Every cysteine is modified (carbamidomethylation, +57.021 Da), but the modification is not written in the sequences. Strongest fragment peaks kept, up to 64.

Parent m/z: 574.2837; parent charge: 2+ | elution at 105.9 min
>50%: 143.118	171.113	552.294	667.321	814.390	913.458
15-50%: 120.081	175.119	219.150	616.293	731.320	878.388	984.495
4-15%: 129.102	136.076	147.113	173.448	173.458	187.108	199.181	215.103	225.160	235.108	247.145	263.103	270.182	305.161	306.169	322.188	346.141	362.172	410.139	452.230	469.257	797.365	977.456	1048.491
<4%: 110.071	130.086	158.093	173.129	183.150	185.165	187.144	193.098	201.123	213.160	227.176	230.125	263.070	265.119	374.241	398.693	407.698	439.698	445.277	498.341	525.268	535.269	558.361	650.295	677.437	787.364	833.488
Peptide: VAVFDM[+15.9949]FFR, probability 99%
PTMs: oxidation on M6
Backbone bonds with an ion: 8 of 8
Source protein: Nicotinate phosphoribosyltransferase (pncB, D5RBZ8)
Position in protein: 36-44
Precursor neutral mass: 1146.553 Da
Order not fixed by the main ion series: none
Annotation: 120.081 (Imm-F), 143.118 (a2), 158.093 (y1-NH3), 171.113 (b2), 175.119 (y1), 219.150 (int(VF-CO)), 235.108 (int(FD-CO)), 247.145 (int(VF)), 263.070 (int(DM[+15.9949])), 263.103 (int(FD)), 270.182 (b3), 305.161 (y2-NH3), 322.188 (y2), 362.172 (int(VFD)), 407.698 (y6-CH4SO 2+), 410.139 (int(FDM[+15.9949])), 439.698 (y6 2+), 452.230 (y3-NH3), 469.257 (y3), 552.294 (y4-CH4SO), 616.293 (y4), 667.321 (y5-CH4SO), 731.320 (y5), 814.390 (y6-CH4SO), 878.388 (y6), 913.458 (y7-CH4SO), 977.456 (y7), 984.495 (y8-CH4SO), 1048.491 (y8)

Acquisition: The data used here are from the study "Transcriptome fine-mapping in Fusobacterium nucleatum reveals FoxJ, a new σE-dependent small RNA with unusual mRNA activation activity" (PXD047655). In terms of species, the sample is from Fusobacterium nucleatum subsp. nucleatum ATCC 23726. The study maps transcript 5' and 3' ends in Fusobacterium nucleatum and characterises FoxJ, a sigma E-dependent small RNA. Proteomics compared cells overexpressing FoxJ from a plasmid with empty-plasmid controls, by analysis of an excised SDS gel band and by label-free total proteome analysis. The sample: strain: ATCC 23726; material: cells; genome: NZ_CP028109.1. Protease used: trypsin. The mass spectrometer used was Orbitrap Fusion, with HCD as the fragmentation method.